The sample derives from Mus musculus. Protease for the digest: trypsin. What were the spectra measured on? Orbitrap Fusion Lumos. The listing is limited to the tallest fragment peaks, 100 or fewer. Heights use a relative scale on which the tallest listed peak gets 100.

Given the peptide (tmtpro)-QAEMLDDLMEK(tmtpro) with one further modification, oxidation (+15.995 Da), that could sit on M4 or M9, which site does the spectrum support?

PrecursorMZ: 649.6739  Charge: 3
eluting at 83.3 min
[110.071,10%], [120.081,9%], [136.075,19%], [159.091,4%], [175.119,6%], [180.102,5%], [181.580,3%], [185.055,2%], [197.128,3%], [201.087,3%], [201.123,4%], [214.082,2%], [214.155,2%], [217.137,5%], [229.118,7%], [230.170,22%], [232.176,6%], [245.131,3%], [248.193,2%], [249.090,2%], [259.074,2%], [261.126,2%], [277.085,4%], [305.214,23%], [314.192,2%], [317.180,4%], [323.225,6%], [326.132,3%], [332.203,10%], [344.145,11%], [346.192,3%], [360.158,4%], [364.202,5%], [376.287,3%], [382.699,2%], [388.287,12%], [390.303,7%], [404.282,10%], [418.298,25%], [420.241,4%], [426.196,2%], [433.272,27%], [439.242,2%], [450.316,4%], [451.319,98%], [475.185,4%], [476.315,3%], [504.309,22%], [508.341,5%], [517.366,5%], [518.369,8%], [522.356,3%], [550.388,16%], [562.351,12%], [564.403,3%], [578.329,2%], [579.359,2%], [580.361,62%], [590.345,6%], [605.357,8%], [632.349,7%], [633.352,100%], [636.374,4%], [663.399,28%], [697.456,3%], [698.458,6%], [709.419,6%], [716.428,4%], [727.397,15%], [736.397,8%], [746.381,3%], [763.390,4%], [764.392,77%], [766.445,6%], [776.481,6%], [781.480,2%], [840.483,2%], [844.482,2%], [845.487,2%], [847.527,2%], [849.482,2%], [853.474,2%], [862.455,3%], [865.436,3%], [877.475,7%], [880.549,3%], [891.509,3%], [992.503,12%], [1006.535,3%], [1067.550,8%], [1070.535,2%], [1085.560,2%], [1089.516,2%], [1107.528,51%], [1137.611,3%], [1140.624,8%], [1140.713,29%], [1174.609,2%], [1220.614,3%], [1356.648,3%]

Site = M9; peptide = (tmtpro)-QAEMLDDLM(ox)EK(tmtpro). ion(s): y(3) at 727.397, b(4) at 764.392 and b(7) at 1107.528 | fits: M9 | does not fit: M4.

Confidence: 0.99
Fragment matches:
m/z 201.087: internal-AE
m/z 201.123: internal-LD-CO
m/z 217.137: internal-ML-CO
m/z 229.118: internal-LD
m/z 245.131: internal-ML
m/z 249.090: internal-M(ox)E-CO
m/z 259.074: internal-M(ox)E-H2O
m/z 261.126: internal-LM(ox)
m/z 277.085: internal-M(ox)E
m/z 305.214: tag ion
m/z 332.203: y(3)-CH4SO++
m/z 344.145: internal-LDD
m/z 360.158: internal-MLD
m/z 364.202: y(3)++
m/z 433.272: b(1)
m/z 451.319: y(1)
m/z 475.185: internal-MLDD
m/z 476.315: a(2)
m/z 504.309: b(2)
m/z 562.351: y(2)-H2O
m/z 580.361: y(2)
m/z 605.357: a(3)
m/z 633.352: b(3)
m/z 663.399: y(3)-CH4SO
m/z 727.397: y(3)
m/z 736.397: a(4)
m/z 746.381: b(4)-H2O
m/z 764.392: b(4)
m/z 776.481: y(4)-CH4SO
m/z 840.483: y(4)
m/z 849.482: a(5)
m/z 877.475: b(5)
m/z 891.509: y(5)-CH4SO
m/z 992.503: b(6)
m/z 1006.535: y(6)-CH4SO
m/z 1070.535: y(6)
m/z 1089.516: b(7)-H2O
m/z 1107.528: b(7)
m/z 1220.614: b(8)